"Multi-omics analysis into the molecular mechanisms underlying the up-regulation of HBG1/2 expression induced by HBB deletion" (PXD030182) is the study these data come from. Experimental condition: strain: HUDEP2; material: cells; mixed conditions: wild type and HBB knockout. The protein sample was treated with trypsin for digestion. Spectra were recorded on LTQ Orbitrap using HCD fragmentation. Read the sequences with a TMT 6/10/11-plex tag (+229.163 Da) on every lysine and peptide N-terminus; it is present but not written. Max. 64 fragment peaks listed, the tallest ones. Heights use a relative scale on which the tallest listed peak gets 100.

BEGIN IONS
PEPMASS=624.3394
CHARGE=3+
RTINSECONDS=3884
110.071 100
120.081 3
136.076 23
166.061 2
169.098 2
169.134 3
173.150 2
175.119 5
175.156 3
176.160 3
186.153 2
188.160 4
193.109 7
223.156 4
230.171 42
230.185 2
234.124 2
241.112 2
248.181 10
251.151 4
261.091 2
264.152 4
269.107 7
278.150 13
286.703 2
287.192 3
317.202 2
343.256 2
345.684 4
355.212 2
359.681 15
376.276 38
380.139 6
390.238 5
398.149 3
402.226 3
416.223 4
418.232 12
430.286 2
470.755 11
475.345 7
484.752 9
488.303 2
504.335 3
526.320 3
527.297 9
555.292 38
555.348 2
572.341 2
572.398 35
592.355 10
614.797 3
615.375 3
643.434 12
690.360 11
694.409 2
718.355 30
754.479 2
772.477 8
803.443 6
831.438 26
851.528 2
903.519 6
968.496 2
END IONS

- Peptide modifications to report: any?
  Modifications to report: none.

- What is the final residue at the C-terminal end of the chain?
  K (lysine).

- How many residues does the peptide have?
  Residues: 12.

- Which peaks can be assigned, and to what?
  imm(H) 110.071, imm(Y) 136.076, AP internal 169.098, LH-28 internal 223.156, whole tag 230.171, MH-28 internal 241.112, LH internal 251.151, ME internal 261.091, MH internal 269.107, b3(2+) 278.150, y3(2+) 286.703, b1 287.192, b4(2+) 359.681, y1 376.276, HME-18 internal 380.139, a2 390.238, HME internal 398.149, b5(2+) 416.223, b2 418.232, y2 475.345, b6(2+) 484.752, a3 527.297, b3 555.292, y3 572.398, b8(2+) 614.797, y4 643.434, a4 690.360, b4 718.355, y5 772.477, a5 803.443, b5 831.438, y6 903.519, b6 968.496

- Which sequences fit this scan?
  GMHYLHMEAPVK
Assignment confidence: 0.99

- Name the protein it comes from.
  Mitogen-activated protein kinase kinase kinase 20 (MAP3K20, Q9NYL2), residues 117 to 128.

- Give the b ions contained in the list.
  b1, b2, b3, b4, b5, b6 and b8.

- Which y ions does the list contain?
  y1, y2, y3, y4, y5 and y6.

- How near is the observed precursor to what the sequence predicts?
  Theoretical m/z = 624.3406, thus error = -1.9 ppm.